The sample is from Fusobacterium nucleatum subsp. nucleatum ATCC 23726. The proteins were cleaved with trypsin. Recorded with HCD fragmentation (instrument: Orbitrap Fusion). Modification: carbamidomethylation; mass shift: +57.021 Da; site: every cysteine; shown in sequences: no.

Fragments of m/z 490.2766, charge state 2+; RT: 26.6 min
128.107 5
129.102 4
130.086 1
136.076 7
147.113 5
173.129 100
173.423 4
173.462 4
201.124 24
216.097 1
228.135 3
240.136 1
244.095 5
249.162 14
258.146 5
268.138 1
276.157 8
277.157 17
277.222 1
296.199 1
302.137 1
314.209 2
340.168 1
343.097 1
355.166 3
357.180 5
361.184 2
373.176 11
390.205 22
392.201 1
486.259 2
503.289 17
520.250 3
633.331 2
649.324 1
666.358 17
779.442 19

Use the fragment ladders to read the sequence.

The precursor has m/z 490.2766 and charge 2+, which gives a neutral mass of 978.539 Da.

y series (read from the C-terminus; start 19.018, water plus a proton):
y1 147.113: +128.095 = K
y2 276.157: +129.044 = E
y3 390.205: +114.048 = N
y4 503.289: +113.084 = L/I
y5 666.358: +163.069 = Y
y6 779.442: +113.084 = L/I
From the last y ion to the whole peptide (MH+): 200.10 = a gap (could be L/I + S, or T + V, in either order)

Series: b; read from: N-terminus; start: a proton (1.007):
b2 201.124: +200.117 = a gap (could be L/I + S, or T + V, in either order)
b3 314.209: +113.085 = L/I

Together the steps give <gap 200.117>LYLNEK, with each open stretch written as its mass. L is written for L/I.

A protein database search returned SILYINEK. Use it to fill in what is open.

200.117 Da is SI, whose residues add up to 200.116.
Whole peptide: calculated 978.539 Da, measured 978.539.

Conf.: 0.99
Interpreted peaks: y1+ +K = 147.113 | y2+ +E = 276.157 | y3+ +N = 390.205 | y4+ +I = 503.289 | y5+ +Y = 666.358 | y6+ +L = 779.442 | b2+ +SI = 201.124 | b3+ +L = 314.209 | y1-H2O+ = 129.102 | y1-NH3+ = 130.086 | y2-H2O+ = 258.146 | y3-NH3+ = 373.176 | y4-NH3+ = 486.259 | y5-NH3+ = 649.324 | b3-H2O+ = 296.199 | a2+ = 173.129 | int IN = 228.135 | int NE = 244.095 | int LY-CO = 249.162 | int LY = 277.157 | int INE = 357.180 | imm(Y) = 136.076